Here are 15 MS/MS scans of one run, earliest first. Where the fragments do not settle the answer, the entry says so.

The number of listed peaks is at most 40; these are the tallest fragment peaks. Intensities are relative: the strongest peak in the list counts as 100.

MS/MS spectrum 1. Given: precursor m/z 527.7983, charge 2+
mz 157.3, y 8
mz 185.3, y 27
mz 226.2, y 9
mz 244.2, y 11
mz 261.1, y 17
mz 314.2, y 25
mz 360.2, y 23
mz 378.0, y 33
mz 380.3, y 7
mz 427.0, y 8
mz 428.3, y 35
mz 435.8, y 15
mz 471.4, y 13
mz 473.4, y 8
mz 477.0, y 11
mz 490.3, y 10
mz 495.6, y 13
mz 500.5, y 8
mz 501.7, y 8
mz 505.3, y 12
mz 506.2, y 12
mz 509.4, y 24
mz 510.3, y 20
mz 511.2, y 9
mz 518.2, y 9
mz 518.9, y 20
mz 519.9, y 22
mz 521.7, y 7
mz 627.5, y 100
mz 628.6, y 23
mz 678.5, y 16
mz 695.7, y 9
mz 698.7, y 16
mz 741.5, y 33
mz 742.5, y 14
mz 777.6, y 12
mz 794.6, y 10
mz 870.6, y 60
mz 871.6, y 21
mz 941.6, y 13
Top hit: LAENPGLVNK [99%]
Elemental formula: C46H79N13O15; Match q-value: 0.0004; Peptide ends: one end was not made by the enzyme
Peak labels:
157.3 → a(2)
185.3 → b(2)
244.2 → y(2)-NH3
261.1 → y(2)
314.2 → b(3)
360.2 → y(3)
428.3 → b(4)
435.8 → y(8)^2
471.4 → y(9)^2
473.4 → y(4)
518.9 → parent-H2O^2
627.5 → y(6)
628.6 → y(6) isotope
678.5 → b(7)-NH3
741.5 → y(7)
742.5 → y(7) isotope
777.6 → b(8)-NH3
794.6 → b(8)
870.6 → y(8)
871.6 → y(8) isotope
941.6 → y(9)

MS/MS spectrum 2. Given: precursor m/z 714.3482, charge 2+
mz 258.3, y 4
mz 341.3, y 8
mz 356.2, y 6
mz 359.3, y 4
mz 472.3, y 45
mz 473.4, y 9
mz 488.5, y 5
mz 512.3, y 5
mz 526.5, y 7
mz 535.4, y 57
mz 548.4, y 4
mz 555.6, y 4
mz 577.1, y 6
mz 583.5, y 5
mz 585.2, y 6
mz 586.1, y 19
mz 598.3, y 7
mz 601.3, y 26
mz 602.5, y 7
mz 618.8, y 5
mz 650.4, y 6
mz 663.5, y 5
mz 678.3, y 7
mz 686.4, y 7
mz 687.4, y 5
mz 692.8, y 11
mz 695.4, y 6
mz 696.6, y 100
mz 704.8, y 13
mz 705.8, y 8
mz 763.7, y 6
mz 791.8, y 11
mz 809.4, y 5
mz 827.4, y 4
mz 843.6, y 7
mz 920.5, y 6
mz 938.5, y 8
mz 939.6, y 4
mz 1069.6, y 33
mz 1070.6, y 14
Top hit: EQTPEELEPVEK [80%]; else none of these [20%]
Peak labels:
341.3 → b(3)-H2O
359.3 → b(3)
472.3 → y(4)
473.4 → y(4) isotope
535.4 → y(9)^2
585.2 → b(5)
586.1 → y(10)^2
601.3 → y(5)
809.4 → b(7)-H2O
827.4 → b(7)
843.6 → y(7)
938.5 → b(8)-H2O
939.6 → b(8)-H2O isotope
1069.6 → y(9)
1070.6 → y(9) isotope

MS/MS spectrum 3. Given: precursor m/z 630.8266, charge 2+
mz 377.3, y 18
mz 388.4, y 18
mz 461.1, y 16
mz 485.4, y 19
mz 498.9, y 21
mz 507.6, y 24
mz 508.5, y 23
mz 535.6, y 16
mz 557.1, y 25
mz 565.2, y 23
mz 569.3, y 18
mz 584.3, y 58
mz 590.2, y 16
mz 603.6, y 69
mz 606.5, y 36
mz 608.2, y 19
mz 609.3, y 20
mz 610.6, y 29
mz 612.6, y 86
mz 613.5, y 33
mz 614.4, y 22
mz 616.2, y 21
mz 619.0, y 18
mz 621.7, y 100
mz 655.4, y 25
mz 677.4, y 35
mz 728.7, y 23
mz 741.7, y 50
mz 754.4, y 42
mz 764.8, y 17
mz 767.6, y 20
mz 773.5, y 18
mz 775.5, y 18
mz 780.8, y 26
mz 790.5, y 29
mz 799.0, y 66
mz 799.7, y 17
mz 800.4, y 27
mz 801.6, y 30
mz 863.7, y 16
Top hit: no reliable match

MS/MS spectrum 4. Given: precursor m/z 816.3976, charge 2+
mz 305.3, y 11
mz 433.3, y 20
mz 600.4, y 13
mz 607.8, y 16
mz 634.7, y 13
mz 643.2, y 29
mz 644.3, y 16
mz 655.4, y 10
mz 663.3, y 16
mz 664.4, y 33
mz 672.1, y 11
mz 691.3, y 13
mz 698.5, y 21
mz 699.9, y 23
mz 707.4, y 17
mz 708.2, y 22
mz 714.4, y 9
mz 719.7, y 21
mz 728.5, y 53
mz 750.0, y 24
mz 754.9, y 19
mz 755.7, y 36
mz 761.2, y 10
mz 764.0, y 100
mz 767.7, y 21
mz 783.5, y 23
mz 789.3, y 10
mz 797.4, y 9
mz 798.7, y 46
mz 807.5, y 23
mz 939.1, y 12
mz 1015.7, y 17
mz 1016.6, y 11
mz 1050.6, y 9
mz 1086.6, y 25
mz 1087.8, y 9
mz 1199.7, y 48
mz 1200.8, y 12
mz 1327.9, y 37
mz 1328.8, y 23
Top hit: LSELDDRADALQAGAS [90%]
Elemental formula: C66H110N20O28; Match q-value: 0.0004; Peptide ends: one end was not made by the enzyme
Peak labels:
305.3 → y(4)
433.3 → y(5)
600.4 → y(7)-NH3 or b(11)^2
655.4 → b(6)-H2O
664.4 → b(12)^2
699.9 → b(13)^2
714.4 → y(8)-H2O
728.5 → b(14)^2
764.0 → b(15)^2
807.5 → parent-H2O^2
1015.7 → b(9)
1016.6 → b(9) isotope
1086.6 → b(10)
1087.8 → b(10) isotope
1199.7 → b(11)
1200.8 → b(11) isotope
1327.9 → b(12)
1328.8 → b(12) isotope

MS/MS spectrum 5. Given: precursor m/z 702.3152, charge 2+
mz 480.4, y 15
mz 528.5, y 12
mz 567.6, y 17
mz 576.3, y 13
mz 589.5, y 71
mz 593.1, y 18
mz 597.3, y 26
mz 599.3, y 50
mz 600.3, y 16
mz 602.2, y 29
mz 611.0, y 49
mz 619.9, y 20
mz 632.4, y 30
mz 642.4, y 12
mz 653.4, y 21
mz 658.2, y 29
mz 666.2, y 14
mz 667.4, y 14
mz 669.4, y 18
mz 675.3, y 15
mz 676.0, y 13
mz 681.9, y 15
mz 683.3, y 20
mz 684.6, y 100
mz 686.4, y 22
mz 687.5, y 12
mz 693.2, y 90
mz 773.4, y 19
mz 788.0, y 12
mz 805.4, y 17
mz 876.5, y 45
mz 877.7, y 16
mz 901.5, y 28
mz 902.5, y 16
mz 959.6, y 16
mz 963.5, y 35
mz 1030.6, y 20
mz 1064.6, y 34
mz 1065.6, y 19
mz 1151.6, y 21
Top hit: MRDPVSSQYSSF [99%]
Elemental formula: C60H90N16O21S; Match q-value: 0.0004; Peptide ends: one end was not made by the enzyme
Peak labels:
599.3 → b(5)
600.3 → b(5) isotope
669.4 → b(6)-NH3
686.4 → b(6)
687.5 → b(6) isotope
693.2 → parent-H2O^2
773.4 → b(7)
805.4 → y(7)
901.5 → b(8)
902.5 → b(8) isotope
1064.6 → b(9)
1065.6 → b(9) isotope
1151.6 → b(10)

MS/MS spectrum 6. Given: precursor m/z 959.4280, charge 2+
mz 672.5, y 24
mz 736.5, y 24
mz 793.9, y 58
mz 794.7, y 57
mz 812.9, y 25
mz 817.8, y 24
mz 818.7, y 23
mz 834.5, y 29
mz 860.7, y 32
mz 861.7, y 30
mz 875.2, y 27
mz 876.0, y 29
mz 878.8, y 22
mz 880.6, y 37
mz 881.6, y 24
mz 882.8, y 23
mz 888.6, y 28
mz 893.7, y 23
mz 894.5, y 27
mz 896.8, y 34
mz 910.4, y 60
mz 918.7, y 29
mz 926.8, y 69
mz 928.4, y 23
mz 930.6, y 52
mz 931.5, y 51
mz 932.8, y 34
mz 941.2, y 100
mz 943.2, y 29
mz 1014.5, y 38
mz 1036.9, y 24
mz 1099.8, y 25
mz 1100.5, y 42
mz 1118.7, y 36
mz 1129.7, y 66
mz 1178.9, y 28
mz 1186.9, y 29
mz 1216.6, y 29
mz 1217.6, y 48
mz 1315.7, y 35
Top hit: no peptide assigned

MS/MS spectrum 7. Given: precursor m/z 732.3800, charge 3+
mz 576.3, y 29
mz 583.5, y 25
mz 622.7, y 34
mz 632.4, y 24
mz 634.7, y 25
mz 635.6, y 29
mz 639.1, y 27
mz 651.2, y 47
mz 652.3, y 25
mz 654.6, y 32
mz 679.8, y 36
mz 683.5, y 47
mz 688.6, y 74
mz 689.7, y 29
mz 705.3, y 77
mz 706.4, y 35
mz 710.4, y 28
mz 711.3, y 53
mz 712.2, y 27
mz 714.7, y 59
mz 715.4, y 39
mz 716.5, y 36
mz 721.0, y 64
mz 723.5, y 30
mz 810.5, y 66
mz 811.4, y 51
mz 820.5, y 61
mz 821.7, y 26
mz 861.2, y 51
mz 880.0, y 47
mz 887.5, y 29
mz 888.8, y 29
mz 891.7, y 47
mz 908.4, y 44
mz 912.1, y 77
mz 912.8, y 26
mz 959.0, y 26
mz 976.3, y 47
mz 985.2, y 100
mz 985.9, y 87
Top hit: ILM(ox)TTFPNKELADESQTLK [99%]
Elemental formula: C96H159N23O33S; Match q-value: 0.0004; Peptide ends: one end was not made by the enzyme
Peak labels:
576.3 → y(5) or b(5)
688.6 → y(12)^2 or b(12)^2
705.3 → y(6)
706.4 → y(6) isotope
723.5 → b(6)
810.5 → y(14)^2 or b(14)^2
820.5 → y(7) or b(7)
861.2 → y(15)^2
985.2 → y(17)^2

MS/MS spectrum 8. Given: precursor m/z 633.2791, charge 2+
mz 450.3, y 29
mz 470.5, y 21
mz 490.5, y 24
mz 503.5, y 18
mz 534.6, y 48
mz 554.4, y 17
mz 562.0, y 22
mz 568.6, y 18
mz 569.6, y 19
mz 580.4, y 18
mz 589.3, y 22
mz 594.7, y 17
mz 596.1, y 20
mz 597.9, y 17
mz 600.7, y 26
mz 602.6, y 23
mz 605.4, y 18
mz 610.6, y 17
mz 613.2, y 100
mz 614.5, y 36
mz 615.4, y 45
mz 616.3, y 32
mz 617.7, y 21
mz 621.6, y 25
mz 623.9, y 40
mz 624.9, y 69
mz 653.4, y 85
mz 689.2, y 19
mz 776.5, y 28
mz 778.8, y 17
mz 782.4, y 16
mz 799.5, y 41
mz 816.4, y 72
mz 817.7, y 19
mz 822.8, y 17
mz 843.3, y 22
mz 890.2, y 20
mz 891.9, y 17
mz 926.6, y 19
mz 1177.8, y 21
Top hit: VYINYYDMNA [60%]; else none of these [40%]
Peak labels:
450.3 → y(4)
490.5 → b(4)
613.2 → y(5)
623.9 → parent-H2O^2
653.4 → b(5)
776.5 → y(6)
799.5 → b(6)-NH3
816.4 → b(6)
890.2 → y(7)

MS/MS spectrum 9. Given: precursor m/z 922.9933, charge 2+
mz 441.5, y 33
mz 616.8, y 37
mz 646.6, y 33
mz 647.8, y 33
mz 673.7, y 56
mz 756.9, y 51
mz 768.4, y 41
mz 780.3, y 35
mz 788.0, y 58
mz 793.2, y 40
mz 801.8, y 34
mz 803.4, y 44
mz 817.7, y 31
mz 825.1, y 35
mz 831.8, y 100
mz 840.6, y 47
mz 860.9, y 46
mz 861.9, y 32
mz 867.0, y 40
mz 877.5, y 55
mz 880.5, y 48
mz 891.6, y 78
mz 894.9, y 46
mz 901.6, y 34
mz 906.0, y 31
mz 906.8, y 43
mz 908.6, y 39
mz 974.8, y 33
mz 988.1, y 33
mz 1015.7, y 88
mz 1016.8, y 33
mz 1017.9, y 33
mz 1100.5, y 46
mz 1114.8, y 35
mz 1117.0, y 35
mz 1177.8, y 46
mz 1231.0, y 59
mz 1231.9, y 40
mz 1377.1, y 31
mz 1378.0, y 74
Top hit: IAAGGVM(ox)DVNTALQEVLK [75%]; else none of these [25%]
Peak labels:
901.6 → y(8)
1015.7 → y(9)
1016.8 → y(9) isotope
1114.8 → y(10)
1377.1 → y(12)

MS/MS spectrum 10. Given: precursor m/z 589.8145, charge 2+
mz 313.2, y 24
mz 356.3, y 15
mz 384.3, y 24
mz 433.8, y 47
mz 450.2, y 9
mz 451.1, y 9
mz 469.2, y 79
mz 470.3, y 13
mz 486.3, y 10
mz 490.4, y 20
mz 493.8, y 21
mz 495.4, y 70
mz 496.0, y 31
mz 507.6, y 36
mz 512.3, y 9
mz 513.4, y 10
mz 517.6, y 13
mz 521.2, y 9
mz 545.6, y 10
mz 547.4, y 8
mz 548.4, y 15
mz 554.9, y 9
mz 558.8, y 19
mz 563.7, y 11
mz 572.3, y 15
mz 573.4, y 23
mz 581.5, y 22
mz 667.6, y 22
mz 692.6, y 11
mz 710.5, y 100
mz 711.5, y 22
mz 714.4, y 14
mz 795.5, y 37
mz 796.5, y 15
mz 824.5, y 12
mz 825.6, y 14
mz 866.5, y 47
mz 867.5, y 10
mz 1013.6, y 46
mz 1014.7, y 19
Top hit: LQLNPTQAFF [99%]
Elemental formula: C56H83N13O15; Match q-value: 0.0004; Peptide ends: one end was not made by the enzyme
Peak labels:
313.2 → y(2)
384.3 → y(3)
469.2 → b(4)
470.3 → b(4) isotope
512.3 → y(4)
548.4 → b(5)-H2O
710.5 → y(6)
711.5 → y(6) isotope
795.5 → b(7)
796.5 → b(7) isotope
824.5 → y(7)
866.5 → b(8)
867.5 → b(8) isotope
1013.6 → b(9)
1014.7 → b(9) isotope

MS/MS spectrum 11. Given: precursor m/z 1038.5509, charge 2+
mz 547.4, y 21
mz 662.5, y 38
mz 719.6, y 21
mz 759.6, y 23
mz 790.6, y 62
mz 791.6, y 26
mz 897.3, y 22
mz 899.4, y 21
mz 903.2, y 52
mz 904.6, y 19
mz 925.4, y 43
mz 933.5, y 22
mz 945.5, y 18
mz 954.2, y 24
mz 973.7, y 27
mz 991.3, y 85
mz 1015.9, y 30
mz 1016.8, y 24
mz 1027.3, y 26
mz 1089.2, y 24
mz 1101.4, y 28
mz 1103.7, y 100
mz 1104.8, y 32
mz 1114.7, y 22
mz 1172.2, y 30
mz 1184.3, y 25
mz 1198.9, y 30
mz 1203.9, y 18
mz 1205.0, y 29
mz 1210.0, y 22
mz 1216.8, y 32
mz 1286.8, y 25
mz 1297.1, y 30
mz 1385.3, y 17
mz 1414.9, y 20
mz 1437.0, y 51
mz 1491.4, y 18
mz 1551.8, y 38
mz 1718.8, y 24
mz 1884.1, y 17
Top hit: LIGIQDGYLSLLQDSGEVR [99%]
Elemental formula: C91H150N24O31; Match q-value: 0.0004; Peptide ends: one end was not made by the enzyme
Peak labels:
547.4 → y(5)
662.5 → y(6)
790.6 → y(7)
791.6 → y(7) isotope
897.3 → y(16)^2
925.4 → y(17)^2
973.7 → b(9)
1103.7 → y(10)
1104.8 → y(10) isotope
1216.8 → y(11)
1286.8 → b(12)
1414.9 → b(13)
1437.0 → y(13)
1551.8 → y(14)
1884.1 → b(18)-H2O

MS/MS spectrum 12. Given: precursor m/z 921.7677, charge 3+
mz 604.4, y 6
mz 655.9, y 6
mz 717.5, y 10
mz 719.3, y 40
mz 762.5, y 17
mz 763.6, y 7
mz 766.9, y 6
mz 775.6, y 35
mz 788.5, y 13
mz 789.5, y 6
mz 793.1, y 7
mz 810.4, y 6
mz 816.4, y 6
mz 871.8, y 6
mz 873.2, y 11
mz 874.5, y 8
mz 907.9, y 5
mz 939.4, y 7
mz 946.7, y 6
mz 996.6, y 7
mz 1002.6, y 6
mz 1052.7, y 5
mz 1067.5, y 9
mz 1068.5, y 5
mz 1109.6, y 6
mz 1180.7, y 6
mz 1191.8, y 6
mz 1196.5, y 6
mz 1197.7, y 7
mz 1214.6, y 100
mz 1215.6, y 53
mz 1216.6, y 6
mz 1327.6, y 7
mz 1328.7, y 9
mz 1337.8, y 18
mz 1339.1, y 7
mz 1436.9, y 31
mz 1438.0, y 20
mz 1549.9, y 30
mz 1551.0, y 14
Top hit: IVDILYATDEGFVIPDEGGPQEEQE [90%]
Elemental formula: C122H183N27O46; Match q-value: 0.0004; Peptide ends: one end was not made by the enzyme
Peak labels:
717.5 → b(6)
719.3 → b(13)^2
775.6 → b(14)^2
788.5 → b(7)
789.5 → b(7) isotope
816.4 → y(7)
1196.5 → y(11)-H2O
1214.6 → y(11)
1215.6 → y(11) isotope
1327.6 → y(12)
1337.8 → b(12)
1436.9 → b(13)
1438.0 → b(13) isotope
1549.9 → b(14)
1551.0 → b(14) isotope

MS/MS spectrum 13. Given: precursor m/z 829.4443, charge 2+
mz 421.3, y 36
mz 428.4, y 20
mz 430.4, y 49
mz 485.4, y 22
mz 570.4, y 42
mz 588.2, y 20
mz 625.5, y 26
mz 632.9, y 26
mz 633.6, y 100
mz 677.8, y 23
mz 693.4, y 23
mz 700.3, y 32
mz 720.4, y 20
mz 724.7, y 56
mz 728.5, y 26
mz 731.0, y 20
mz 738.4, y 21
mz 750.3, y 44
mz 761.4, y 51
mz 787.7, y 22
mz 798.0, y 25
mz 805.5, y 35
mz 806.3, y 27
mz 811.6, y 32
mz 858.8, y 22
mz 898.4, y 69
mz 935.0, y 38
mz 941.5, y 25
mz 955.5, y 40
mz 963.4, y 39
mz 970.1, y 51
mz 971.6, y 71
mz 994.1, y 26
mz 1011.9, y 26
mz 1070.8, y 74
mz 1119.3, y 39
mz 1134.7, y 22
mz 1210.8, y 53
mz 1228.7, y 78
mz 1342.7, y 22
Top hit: unknown

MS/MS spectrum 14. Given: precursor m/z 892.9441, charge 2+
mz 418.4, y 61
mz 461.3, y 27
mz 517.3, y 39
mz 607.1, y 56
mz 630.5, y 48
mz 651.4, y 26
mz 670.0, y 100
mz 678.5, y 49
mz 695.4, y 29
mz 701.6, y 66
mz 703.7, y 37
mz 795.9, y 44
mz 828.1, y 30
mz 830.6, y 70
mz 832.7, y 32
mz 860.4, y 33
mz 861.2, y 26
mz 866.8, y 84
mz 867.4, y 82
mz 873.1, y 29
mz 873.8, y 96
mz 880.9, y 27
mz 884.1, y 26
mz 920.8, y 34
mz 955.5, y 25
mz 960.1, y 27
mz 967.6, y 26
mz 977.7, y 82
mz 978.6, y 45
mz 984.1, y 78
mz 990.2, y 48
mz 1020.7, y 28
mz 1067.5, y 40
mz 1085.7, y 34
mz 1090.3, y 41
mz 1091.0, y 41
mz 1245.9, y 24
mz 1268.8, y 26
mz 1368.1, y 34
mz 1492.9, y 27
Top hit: DDKC(triox)ANLFEALVGTLK [35%]; else none of these [65%]
Peak labels:
418.4 → y(4)
517.3 → y(5)
630.5 → y(6)
695.4 → b(6)
701.6 → y(7)
830.6 → y(8)
884.1 → parent-H2O^2
955.5 → b(8)
977.7 → y(9)
978.6 → y(9) isotope
1091.0 → y(10)
1268.8 → b(11)

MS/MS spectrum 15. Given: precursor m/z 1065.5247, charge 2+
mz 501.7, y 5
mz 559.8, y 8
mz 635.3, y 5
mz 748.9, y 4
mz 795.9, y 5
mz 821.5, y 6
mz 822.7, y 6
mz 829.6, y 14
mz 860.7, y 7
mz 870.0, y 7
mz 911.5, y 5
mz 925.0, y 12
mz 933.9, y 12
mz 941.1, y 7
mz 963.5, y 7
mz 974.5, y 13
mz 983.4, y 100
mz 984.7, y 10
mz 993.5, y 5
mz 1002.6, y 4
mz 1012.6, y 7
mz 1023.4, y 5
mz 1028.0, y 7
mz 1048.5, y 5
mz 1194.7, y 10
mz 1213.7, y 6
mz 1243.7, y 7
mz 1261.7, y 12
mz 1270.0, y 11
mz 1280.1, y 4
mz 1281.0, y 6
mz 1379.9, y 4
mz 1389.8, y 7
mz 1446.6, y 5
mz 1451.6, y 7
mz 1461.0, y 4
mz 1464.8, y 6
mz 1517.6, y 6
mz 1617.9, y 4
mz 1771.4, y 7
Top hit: LFVGGLSFDTNEQSLEQVF [60%]; else none of these [40%]
Peak labels:
635.3 → y(5)
821.5 → b(8)
1194.7 → y(10)

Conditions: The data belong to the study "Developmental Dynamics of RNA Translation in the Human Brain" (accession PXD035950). In terms of species, the sample is from Homo sapiens. The sample: material: neurons. Protease for the digest: trypsin. Peptides were fragmented with CID and the spectra were recorded on LTQ Orbitrap Velos. The fragment scans are low resolution (about ±0.5 m/z).